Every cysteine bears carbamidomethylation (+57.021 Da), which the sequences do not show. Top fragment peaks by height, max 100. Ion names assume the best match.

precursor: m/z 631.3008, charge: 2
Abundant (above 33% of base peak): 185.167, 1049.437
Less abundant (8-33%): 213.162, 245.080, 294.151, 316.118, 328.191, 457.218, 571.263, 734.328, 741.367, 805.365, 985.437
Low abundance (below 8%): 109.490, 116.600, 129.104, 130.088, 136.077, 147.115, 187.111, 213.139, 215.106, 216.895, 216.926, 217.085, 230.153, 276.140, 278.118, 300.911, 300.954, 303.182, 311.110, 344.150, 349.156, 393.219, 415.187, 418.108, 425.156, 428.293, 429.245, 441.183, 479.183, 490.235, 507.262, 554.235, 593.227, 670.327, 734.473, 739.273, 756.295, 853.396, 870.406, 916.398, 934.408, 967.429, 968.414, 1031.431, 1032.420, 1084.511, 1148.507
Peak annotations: 147.115 [y1], 294.151 [y2], 457.218 [y3], 571.263 [y4], 734.328 [y5], 805.365 [y6], 934.408 [y7], 1049.437 [y8], 1148.507 [y9], 213.162 [b2], 328.191 [b3], 129.104 [y1-H2O], 130.088 [y1-NH3], 230.153 [y2-CH4SO], 276.140 [y2-H2O], 393.219 [y3-CH4SO], 507.262 [y4-CH4SO], 554.235 [y4-NH3], 670.327 [y5-CH4SO], 741.367 [y6-CH4SO], 870.406 [y7-CH4SO], 916.398 [y7-H2O], 985.437 [y8-CH4SO], 1031.431 [y8-H2O], 1084.511 [y9-CH4SO], 185.167 [a2], 187.111 [int. VD-CO], 215.106 [int. VD], 217.085 [int. DE-CO], 245.080 [int. DE], 278.118 [int. YN], 311.110 [int. YM[+15.9949]], 316.118 [int. DEA], 344.150 [int. VDE], 349.156 [int. AYN], 415.187 [int. VDEA], 425.156 [int. NYM[+15.9949]], 441.183 [int. YNY], 479.183 [int. DEAY], 136.077 [imm Y]
Assignment: LVDEAYNYM[+15.9949]K - 0.99
Mods: oxidation on M9; Formula: C56H84N12O19S; Matched intensity: 92%; Bond coverage: 9 of 9; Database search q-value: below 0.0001; Residues whose order the peaks leave open: none

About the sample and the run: Recorded for this sample: material: bacterial cells; medium: meat simulation medium; time: exponential growth phase. Proteolysis: trypsin. Peptides were fragmented with HCD and the spectra were recorded on Q Exactive HF-X.